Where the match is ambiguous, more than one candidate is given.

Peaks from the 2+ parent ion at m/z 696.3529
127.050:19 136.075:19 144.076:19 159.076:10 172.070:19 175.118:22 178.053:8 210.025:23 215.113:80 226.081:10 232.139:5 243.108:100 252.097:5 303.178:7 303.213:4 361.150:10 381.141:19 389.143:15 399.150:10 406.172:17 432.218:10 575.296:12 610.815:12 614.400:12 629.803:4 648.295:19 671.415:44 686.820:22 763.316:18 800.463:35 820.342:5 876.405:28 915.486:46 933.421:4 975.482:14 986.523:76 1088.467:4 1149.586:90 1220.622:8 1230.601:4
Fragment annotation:
- 175.12: y1 +R
- 303.21: y2 +K
- 614.40: y5 +PTL
- 671.42: y6 +G
- 800.46: y7 +E
- 915.49: y8 +D
- 986.52: y9 +A
- 1149.59: y10 +Y
- 575.30: y10++
- 1220.62: y11 +A
- 610.82: y11++
- 172.07: b1 +[Carbamidomethyl]-N
- 243.11: b2 +A
- 406.17: b3 +Y
- 226.08: b2-NH3
- 389.14: b3-NH3
- 144.08: a1
- 215.11: a2
- 399.15: internal DEGP
- 136.08: Imm-Y
Possible peptides:
- [Carbamidomethyl]-NAYADEGPTLKR, 0.80
- something unlisted, 0.20

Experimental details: Species of origin: Amycolatopsis mediterranei S699. The sample: material: cells. The digestion used trypsin. The instrument used was Q Exactive.